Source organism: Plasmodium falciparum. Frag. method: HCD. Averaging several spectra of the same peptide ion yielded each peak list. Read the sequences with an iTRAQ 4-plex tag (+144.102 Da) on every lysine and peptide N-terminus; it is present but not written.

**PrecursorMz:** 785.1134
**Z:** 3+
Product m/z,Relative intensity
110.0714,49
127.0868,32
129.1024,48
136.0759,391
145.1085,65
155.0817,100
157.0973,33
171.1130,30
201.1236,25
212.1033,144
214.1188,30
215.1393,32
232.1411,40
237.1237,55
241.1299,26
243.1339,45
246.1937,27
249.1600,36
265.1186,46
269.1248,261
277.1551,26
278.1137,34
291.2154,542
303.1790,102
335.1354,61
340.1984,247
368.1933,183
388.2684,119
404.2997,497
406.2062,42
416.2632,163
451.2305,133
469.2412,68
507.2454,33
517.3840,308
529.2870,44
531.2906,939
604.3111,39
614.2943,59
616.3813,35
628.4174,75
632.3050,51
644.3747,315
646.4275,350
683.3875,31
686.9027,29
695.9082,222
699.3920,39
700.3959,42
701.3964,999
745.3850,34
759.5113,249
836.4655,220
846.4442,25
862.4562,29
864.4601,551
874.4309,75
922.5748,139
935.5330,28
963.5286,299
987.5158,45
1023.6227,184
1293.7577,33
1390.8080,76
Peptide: SAIDIGYVPGGGVTYLEIIK (99%)
Mods: only the fixed ones
Formula: C104[13C]6H177N23[15N]2O31
Explained intensity: 88%
Backbone bonds with an ion: 16 of 19
Order taken from the database: G10-V13
Peak identities: b6 701.3964, b4 531.2906, b7 864.4601, y1 291.2154, y2 404.2997, immonium Y 136.0759, y4 646.4275, b5 644.3747, y3 517.3840, b8 963.5286, PGGG internal 269.1248, y5 759.5113, y12^2 695.9082, a7 836.4655, y7 1023.6227, PGGGV internal 368.1933, b3 416.2632, PGG internal 212.1033, y6 922.5748, a3 388.2684, b2 303.1790, PG internal 155.0817, y12 1390.8080, y4-H2O 628.4174, PGGGVT internal 469.2412, whole tag 145.1085, TY-CO internal 237.1237, GV-CO internal 129.1024, TY internal 265.1186, LE internal 243.1339, b1 232.1411, YL-CO internal 249.1600, a5 616.3813, y11 1293.7577, GV internal 157.0973, TYLE internal 507.2454, PG-CO internal 127.0868, LE-CO internal 215.1393, b6-H2O 683.3875, IG internal 171.1130, GGV internal 214.1188, y12-H2O^2 686.9027, a8 935.5330, YL internal 277.1551, VT internal 201.1236, b7-H2O 846.4442